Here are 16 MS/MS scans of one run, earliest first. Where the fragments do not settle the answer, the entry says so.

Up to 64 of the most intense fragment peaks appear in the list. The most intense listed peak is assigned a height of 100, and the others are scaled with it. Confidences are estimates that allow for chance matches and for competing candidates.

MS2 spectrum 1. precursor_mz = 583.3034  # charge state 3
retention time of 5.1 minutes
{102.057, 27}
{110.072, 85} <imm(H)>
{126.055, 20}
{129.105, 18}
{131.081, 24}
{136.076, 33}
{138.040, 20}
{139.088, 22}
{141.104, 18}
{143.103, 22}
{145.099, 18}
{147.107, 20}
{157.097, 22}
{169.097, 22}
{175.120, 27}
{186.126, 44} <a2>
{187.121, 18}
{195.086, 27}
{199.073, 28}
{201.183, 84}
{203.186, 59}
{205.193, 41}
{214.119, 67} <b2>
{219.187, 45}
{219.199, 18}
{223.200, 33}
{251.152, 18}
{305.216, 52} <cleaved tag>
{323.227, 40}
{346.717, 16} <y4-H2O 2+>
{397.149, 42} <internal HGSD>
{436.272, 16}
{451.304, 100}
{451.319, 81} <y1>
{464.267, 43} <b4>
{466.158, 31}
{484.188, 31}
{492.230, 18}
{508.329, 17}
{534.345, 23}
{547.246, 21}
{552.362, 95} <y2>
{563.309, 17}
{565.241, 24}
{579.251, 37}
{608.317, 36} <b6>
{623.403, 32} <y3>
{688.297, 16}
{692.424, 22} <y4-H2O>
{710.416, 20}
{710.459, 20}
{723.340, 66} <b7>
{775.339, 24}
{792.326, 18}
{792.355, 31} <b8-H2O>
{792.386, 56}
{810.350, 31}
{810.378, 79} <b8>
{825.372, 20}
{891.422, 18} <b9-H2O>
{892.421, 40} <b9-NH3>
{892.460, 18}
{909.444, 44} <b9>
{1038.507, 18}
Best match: NVIHGSDSVESATK[iTRAQ8plex]
Chance of being right: 99%
Competing matches: nothing close
Mass error: -9.8 ppm
Observed mass: 1746.888 Da

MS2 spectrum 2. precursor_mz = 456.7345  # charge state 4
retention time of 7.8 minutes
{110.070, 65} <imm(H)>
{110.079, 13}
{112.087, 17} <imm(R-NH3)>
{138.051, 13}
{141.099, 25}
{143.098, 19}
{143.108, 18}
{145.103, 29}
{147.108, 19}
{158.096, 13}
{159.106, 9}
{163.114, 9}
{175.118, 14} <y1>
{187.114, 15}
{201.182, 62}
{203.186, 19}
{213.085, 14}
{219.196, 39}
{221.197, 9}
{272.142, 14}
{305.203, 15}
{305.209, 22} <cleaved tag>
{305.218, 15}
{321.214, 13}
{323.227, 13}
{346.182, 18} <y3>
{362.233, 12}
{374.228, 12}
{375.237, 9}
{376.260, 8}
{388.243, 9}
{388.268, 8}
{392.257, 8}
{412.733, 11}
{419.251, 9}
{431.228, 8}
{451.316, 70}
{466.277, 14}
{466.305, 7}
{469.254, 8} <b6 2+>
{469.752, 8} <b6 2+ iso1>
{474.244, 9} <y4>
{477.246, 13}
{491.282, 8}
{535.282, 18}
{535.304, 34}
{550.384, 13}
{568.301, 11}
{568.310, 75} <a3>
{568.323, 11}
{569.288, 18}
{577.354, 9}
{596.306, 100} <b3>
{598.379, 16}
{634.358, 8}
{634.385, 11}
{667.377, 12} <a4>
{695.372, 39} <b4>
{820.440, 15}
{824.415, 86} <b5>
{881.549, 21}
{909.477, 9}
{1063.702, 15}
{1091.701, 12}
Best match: [iTRAQ8plex]-N[Ammonia-loss]GHVEIIANDQGNR
Chance of being right: 40%
Competing matches: something unlisted - 60%
Observed mass: 1822.909 Da

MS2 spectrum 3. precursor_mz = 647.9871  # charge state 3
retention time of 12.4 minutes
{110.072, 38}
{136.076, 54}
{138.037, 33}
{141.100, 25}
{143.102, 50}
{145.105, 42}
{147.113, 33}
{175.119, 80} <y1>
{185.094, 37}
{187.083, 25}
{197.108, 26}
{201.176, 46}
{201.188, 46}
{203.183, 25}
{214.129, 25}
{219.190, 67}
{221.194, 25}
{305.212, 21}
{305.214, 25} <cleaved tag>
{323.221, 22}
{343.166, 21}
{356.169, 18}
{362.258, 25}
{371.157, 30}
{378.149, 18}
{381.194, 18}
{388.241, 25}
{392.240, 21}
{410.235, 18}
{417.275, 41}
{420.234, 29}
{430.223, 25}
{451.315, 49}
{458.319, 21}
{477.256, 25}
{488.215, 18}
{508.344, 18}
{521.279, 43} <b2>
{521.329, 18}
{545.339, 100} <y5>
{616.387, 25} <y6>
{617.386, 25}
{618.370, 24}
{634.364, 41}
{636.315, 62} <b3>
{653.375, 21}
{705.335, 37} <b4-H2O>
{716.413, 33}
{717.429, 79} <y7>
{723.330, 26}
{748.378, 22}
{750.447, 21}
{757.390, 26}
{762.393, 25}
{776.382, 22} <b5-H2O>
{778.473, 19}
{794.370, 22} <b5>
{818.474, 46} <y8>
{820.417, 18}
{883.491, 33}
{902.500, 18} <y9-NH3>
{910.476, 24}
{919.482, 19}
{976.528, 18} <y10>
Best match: [iTRAQ8plex]-TN[Deamidated]DSAGDGTTTASVLAR
Chance of being right: 98%
Competing matches: nothing close
Mass error: -10.2 ppm
Observed mass: 1940.939 Da

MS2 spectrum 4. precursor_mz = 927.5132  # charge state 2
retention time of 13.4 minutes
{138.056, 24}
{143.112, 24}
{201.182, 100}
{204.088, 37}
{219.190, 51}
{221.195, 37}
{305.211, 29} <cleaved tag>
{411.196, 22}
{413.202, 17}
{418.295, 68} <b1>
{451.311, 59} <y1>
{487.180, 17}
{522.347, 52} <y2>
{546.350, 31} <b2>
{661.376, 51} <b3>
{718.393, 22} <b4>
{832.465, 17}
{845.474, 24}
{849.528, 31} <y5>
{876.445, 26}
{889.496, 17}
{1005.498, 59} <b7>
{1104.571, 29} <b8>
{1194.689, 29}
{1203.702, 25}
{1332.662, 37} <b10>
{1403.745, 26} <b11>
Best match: [iTRAQ8plex]-IQN[Deamidated]GGTEVVEAK[iTRAQ8plex]
Chance of being right: 99%
Competing matches: nothing close
Mass error: -12.8 ppm
Observed mass: 1853.012 Da

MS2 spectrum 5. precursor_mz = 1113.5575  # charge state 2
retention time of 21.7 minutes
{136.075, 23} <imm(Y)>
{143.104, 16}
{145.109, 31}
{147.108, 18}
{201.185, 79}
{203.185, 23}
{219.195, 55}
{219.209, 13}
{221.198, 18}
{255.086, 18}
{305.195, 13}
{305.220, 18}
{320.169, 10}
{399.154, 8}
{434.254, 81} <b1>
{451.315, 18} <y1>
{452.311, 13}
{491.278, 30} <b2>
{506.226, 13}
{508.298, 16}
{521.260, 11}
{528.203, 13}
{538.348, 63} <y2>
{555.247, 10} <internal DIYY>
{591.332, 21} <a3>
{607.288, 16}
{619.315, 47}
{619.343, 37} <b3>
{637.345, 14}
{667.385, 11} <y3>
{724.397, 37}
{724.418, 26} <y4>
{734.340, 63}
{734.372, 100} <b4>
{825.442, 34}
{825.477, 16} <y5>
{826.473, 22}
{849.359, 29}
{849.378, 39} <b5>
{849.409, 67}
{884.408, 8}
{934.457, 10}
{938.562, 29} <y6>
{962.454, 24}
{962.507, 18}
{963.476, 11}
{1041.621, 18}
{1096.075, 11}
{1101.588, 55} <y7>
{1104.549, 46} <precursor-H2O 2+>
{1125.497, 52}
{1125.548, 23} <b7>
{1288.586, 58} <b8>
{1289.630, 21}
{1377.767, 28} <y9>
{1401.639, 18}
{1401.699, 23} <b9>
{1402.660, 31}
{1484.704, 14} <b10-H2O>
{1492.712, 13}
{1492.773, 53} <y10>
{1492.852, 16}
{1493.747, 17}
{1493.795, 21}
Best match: [iTRAQ8plex]-EGQN[Deamidated]DIYYITGESK[iTRAQ8plex]
Chance of being right: 98%
Competing matches: nothing close
Mass error: -13.9 ppm
Observed mass: 2225.100 Da

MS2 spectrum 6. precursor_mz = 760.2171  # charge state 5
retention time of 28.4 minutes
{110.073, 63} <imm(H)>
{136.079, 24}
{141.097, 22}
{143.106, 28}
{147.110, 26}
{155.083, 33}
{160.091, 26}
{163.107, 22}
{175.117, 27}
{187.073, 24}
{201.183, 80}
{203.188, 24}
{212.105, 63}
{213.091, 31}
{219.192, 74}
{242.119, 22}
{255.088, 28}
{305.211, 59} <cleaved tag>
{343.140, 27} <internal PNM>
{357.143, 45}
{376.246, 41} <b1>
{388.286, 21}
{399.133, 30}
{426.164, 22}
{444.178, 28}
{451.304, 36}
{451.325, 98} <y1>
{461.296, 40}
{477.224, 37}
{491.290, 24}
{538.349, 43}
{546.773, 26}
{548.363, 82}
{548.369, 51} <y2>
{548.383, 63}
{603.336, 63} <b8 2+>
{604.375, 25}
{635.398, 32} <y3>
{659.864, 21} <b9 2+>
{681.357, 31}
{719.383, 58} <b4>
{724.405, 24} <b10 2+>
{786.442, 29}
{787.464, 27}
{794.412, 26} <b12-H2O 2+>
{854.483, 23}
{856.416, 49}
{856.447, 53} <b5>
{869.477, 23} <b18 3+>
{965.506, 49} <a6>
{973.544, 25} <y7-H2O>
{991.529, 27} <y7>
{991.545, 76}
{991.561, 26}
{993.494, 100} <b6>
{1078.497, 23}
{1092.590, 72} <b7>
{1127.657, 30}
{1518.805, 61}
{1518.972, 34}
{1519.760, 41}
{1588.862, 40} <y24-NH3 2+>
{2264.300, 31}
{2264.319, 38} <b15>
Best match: [iTRAQ8plex]-ALN[Deamidated]DHHVLLEGTLLK[iTRAQ8plex]PNMVTPGSDSPK[iTRAQ8plex]
Chance of being right: 95%
Competing matches: nothing close
Mass error: -12.4 ppm
Observed mass: 3796.049 Da

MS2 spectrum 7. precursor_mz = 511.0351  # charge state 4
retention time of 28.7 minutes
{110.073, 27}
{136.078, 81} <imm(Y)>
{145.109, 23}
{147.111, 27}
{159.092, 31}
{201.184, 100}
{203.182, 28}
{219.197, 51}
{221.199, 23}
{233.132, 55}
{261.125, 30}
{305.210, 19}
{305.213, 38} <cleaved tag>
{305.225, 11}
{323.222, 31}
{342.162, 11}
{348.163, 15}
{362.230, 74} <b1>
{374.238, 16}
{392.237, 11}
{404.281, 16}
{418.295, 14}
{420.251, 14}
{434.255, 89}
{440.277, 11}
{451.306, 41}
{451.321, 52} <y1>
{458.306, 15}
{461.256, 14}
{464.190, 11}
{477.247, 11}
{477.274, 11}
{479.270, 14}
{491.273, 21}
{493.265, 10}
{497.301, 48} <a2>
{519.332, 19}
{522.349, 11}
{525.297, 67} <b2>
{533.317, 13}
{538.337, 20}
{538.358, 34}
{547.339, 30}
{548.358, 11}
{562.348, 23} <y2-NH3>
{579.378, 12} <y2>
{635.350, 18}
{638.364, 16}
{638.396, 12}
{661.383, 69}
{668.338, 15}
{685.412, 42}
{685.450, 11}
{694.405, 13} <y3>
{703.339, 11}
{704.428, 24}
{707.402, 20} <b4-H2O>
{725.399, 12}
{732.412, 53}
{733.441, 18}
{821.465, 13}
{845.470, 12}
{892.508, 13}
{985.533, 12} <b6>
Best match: [iTRAQ8plex]-GYISPYFITDQK[iTRAQ8plex] selected as M+1
Chance of being right: 99%
Competing matches: nothing close
Protein match: Chaperonin CPN60-like 2 (Ahy_A09g046152, A0A445BNZ5)
Observed mass: 2040.111 Da (M+1 peak)

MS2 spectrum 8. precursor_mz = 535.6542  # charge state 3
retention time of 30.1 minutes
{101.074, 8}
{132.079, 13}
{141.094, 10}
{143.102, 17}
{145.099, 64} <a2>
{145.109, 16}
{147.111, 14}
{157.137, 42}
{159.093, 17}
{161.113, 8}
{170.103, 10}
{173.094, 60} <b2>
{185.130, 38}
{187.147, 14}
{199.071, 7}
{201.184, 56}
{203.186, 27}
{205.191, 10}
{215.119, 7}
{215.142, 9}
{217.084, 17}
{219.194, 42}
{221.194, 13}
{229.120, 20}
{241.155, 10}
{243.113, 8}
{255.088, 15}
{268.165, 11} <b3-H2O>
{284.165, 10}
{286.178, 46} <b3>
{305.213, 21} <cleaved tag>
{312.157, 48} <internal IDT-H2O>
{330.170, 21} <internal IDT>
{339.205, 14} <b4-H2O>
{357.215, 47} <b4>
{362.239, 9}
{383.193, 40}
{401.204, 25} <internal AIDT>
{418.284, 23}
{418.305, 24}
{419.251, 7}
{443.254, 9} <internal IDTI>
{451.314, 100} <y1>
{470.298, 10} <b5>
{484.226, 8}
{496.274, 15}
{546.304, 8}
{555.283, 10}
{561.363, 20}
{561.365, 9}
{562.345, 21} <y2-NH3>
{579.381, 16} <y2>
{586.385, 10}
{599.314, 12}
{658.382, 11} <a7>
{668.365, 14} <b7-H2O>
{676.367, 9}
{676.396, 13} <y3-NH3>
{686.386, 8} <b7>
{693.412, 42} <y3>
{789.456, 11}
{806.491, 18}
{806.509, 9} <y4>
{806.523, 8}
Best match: TAIAIDTILNQK[iTRAQ8plex]
Chance of being right: 99%
Competing matches: nothing close
Mass error: -2.7 ppm
Observed mass: 1603.941 Da

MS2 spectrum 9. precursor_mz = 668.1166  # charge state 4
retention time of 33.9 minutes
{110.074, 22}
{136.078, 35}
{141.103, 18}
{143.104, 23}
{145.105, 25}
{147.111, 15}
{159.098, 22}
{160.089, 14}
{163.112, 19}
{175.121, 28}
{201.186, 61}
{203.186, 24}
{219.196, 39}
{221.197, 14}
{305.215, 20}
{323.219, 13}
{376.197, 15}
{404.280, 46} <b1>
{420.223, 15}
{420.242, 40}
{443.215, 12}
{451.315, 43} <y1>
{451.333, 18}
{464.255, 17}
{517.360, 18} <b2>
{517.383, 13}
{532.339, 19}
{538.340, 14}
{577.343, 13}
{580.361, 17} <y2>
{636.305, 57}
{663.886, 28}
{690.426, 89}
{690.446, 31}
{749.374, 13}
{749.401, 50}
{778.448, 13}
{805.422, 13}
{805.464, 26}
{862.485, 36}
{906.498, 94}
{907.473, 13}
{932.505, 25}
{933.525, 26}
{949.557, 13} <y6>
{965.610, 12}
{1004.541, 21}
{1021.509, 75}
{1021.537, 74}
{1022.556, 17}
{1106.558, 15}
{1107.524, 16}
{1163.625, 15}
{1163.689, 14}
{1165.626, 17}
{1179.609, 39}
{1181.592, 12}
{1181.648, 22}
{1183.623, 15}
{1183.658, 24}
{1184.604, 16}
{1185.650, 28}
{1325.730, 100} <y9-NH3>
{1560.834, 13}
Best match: [iTRAQ8plex]-VIISAPSADAPM[Oxidation]FVVGVNEK[iTRAQ8plex] selected as M+1
Chance of being right: 55%
Competing matches: something unlisted - 45%
Observed mass: 2668.437 Da (M+1 peak)

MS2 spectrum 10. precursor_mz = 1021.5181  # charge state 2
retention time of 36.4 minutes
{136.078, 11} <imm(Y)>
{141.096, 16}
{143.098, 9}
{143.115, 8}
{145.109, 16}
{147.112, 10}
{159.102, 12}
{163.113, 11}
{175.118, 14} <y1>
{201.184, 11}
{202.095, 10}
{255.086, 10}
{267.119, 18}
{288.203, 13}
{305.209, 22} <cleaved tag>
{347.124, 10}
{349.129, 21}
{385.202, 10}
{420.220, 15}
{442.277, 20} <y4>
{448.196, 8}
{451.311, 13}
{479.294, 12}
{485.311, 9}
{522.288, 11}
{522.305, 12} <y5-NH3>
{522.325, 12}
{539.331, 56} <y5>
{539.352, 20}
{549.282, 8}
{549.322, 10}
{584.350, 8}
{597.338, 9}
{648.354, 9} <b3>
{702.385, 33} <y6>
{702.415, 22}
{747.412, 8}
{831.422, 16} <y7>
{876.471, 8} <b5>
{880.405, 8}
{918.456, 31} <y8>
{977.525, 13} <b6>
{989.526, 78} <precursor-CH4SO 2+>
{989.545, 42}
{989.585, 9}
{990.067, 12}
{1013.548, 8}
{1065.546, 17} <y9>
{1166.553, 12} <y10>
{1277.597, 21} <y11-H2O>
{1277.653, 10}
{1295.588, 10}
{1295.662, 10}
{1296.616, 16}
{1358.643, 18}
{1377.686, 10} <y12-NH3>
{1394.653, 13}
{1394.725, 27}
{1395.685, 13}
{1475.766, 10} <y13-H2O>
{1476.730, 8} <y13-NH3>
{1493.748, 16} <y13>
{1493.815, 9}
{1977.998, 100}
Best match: [iTRAQ8plex]-PM[Oxidation]VVETFSEYPPLGR
Chance of being right: 99%
Competing matches: nothing close
Mass error: -13.7 ppm
Observed mass: 2041.022 Da

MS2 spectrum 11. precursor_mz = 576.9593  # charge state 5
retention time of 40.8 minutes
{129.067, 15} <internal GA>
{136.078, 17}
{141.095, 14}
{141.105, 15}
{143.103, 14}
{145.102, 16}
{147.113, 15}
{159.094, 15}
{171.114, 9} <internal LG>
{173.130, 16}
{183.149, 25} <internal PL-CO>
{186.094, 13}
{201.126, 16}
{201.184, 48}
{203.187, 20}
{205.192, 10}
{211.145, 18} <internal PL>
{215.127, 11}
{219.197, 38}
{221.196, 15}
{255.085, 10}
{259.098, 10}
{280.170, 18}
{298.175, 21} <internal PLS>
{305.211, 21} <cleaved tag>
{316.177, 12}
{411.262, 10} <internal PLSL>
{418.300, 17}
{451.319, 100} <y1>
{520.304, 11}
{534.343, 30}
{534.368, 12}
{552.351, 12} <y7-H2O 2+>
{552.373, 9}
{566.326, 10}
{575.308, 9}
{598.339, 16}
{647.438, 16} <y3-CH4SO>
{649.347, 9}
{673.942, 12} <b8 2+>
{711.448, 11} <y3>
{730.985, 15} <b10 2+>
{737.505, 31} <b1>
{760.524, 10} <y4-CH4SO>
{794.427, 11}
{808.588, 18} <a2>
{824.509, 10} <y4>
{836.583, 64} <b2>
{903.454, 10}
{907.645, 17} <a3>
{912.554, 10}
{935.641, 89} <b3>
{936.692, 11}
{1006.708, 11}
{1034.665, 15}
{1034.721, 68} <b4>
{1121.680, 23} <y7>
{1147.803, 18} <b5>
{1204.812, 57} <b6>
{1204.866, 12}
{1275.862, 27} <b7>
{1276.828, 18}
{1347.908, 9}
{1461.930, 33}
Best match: [iTRAQ8plex]-K[iTRAQ8plex]VVVLGAAGGIGQPLSLLM[Oxidation]K[iTRAQ8plex] selected as M+1
Chance of being right: 98%
Competing matches: nothing close
Observed mass: 2879.760 Da (M+1 peak)

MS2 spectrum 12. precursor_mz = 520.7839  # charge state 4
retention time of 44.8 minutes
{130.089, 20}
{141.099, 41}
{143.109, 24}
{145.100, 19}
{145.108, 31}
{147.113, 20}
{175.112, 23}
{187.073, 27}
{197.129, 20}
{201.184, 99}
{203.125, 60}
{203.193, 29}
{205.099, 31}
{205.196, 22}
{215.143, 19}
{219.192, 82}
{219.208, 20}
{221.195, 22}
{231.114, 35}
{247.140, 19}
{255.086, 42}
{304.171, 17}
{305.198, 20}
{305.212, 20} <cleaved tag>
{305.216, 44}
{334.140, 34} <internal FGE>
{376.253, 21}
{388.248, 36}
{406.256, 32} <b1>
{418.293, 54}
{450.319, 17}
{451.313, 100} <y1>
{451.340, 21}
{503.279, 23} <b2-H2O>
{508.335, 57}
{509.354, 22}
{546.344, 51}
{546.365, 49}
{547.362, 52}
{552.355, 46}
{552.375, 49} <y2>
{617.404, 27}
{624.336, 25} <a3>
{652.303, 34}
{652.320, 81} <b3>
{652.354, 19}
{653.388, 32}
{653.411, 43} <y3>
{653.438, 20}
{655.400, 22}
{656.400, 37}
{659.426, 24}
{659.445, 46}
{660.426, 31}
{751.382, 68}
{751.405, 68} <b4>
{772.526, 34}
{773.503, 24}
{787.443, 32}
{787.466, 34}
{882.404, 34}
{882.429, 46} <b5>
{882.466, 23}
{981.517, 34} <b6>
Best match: [iTRAQ8plex]-TN[Deamidated]MVMVFGEITTK[iTRAQ8plex]
Chance of being right: 98%
Competing matches: nothing close
Mass error: -6.8 ppm
Observed mass: 2079.106 Da

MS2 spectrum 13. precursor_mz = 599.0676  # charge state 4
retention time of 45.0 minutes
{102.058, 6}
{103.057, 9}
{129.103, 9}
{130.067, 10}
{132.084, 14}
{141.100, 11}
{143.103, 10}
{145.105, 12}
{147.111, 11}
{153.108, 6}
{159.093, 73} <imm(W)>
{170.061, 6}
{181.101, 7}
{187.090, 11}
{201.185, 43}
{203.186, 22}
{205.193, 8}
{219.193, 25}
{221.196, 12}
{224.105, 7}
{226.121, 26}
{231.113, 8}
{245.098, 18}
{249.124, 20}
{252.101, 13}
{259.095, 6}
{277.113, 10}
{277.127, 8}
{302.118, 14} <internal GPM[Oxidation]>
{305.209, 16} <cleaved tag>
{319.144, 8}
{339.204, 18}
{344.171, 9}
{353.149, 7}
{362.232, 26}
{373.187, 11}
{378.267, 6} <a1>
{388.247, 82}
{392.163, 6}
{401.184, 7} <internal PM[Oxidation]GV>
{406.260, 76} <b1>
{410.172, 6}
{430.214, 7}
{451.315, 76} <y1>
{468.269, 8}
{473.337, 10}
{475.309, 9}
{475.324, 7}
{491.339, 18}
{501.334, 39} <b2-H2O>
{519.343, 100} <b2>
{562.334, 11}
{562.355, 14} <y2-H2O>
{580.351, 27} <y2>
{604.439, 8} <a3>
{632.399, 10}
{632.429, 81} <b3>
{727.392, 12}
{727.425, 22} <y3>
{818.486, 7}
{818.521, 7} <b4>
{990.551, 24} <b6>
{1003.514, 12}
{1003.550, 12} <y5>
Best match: [iTRAQ8plex]-TIIWN[Deamidated]GPM[Oxidation]GVFEFEK[iTRAQ8plex]
Chance of being right: 95%
Competing matches: nothing close
Mass error: -7.7 ppm
Observed mass: 2392.241 Da

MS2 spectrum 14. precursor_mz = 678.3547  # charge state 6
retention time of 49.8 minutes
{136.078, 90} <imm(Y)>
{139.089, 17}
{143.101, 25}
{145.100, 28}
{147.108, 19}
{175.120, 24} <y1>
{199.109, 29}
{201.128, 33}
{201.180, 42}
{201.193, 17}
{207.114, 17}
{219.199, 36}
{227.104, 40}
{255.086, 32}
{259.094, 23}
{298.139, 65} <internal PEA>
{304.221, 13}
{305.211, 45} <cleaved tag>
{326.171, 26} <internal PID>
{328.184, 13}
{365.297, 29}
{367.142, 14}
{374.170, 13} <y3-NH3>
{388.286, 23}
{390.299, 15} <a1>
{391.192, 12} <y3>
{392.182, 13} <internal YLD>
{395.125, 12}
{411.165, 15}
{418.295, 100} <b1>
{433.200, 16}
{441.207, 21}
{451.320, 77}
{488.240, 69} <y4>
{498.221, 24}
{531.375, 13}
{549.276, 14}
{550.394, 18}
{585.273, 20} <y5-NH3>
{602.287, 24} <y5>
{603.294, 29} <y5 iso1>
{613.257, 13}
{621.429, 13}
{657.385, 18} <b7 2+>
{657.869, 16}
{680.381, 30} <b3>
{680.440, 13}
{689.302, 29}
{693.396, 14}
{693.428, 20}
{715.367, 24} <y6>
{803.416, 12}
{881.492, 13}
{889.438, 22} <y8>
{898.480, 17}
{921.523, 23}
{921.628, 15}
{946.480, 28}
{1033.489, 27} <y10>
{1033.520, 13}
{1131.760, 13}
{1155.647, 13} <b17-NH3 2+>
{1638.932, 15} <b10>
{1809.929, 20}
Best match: [iTRAQ8plex]-IFN[Deamidated]GSGK[iTRAQ8plex]PIDNGPPILPEAYLDISGSSINPSER selected as M+1
Chance of being right: 90%
Competing matches: nothing close
Observed mass: 4064.085 Da (M+1 peak)

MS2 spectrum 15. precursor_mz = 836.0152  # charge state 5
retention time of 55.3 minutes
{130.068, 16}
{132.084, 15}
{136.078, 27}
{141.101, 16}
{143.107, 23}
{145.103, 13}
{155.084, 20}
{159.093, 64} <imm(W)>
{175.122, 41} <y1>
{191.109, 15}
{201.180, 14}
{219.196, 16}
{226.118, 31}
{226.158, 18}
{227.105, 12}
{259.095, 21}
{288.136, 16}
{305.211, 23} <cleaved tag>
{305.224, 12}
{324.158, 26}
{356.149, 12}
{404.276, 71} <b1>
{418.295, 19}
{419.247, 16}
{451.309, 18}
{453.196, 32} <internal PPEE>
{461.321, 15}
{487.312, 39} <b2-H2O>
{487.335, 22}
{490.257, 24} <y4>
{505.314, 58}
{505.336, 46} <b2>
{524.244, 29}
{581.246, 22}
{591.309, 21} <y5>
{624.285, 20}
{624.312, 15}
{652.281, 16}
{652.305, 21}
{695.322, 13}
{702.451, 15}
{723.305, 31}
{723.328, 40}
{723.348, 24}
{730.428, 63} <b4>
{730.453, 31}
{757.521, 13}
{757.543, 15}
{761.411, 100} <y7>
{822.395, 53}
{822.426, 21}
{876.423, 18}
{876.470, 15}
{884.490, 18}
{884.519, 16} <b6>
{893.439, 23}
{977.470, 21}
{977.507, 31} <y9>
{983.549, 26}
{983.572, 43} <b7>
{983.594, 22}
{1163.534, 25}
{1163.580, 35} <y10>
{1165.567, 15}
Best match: [iTRAQ8plex]-VTPQPGVPPEEAGAAVAAESSTGTWTTIWTDGLTSLDR selected as M+3
Chance of being right: 90%
Competing matches: nothing close
Protein match: Ribulose bisphosphate carboxylase large chain (Ahy_A01g002343, A0A445EQR5)
Observed mass: 4175.040 Da (M+3 peak)

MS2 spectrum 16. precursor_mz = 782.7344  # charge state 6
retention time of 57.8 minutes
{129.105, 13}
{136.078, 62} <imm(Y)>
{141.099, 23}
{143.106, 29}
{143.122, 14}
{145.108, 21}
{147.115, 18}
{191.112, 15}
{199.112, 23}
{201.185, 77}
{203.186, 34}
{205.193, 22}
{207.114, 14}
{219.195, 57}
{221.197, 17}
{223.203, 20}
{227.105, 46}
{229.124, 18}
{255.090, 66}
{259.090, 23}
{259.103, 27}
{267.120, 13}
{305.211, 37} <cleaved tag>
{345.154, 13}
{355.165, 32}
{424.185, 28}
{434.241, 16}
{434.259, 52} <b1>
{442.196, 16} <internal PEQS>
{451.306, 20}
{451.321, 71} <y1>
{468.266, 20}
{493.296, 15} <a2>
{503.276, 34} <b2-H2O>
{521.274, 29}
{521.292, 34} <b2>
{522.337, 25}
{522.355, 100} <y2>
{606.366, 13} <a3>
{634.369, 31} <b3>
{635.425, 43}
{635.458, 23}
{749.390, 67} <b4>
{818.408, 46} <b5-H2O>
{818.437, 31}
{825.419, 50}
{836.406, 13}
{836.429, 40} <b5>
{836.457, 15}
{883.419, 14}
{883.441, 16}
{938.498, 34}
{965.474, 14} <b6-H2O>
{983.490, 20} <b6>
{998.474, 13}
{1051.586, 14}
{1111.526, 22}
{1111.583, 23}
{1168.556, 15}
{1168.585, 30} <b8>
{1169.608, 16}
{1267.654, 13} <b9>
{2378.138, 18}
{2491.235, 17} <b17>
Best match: [iTRAQ8plex]-ESIN[Deamidated]SFQGVLDGK[iTRAQ8plex]YDDLPEQSFYMVGGIEEVIAK[iTRAQ8plex]
Chance of being right: 90%
Competing matches: nothing close
Mass error: -10.7 ppm
Observed mass: 4690.363 Da

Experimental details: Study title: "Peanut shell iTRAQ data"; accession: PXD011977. Species: Arachis hypogaea. Recorded for this sample: run type: fraction series; material: shell; extract: high-pH reversed-phase peptide fraction; itraq channels: mixed treatment conditions. For digestion, trypsin was used. Spectra were acquired on TripleTOF 5600.